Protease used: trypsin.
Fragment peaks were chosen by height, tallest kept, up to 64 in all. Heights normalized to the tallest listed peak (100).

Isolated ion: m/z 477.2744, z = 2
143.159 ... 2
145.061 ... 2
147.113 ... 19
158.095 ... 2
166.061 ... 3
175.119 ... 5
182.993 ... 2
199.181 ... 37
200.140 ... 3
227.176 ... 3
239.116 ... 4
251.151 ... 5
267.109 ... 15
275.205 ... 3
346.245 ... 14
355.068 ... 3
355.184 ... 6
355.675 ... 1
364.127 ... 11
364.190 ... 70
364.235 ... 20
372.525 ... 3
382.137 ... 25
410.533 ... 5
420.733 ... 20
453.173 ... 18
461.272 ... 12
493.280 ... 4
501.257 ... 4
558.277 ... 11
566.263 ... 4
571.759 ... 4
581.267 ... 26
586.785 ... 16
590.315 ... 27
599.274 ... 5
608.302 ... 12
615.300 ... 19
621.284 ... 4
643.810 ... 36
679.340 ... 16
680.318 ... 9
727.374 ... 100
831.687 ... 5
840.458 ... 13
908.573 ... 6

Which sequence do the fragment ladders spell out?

The 2+ precursor ion, m/z 477.2744, has neutral mass 952.534 Da.

Here is the y series, read from the C-terminus and starting from water plus a proton (19.018):
y1 147.113: +128.095 = K
y2 275.205: +128.092 = K
y3 346.245: +71.040 = A
y4 461.272: +115.027 = D
y5 590.315: +129.043 = E
y6 727.374: +137.059 = H
y7 840.458: +113.084 = L/I
From the final y ion to the full peptide (MH+): 113.08 = L/I

b ions in order from the N-terminus, measured from a proton (1.007):
b2 227.176: +226.169 = possibly L/I + L/I
b3 364.235: +137.059 = H
b4 493.280: +129.045 = E
b5 608.302: +115.022 = D
b6 679.340: +71.038 = A
From the end of the b ladder to the whole peptide (MH+, less water): 256.19 = possibly K + K

Matched peptide: IIHEDAKK. Calculated mass: 952.534 Da. The mass differences alone cannot distinguish L from I.

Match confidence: almost certain, 99%
Interpreted peaks:
147.11,y(1)
275.21,y(2)
346.25,y(3)
461.27,y(4)
590.32,y(5)
727.37,y(6)
364.19,y(6)++
840.46,y(7)
420.73,y(7)++
227.18,b(2)
364.24,b(3)
493.28,b(4)
608.30,b(5)
679.34,b(6)
355.18,y(6)-H2O++
355.68,y(6)-NH3++
199.18,a(2)
200.14,int(AK)
239.12,int(HE-CO)
251.15,int(IH)
267.11,int(HE)
364.13,int(HED-H2O)
382.14,int(HED)
453.17,int(HEDA)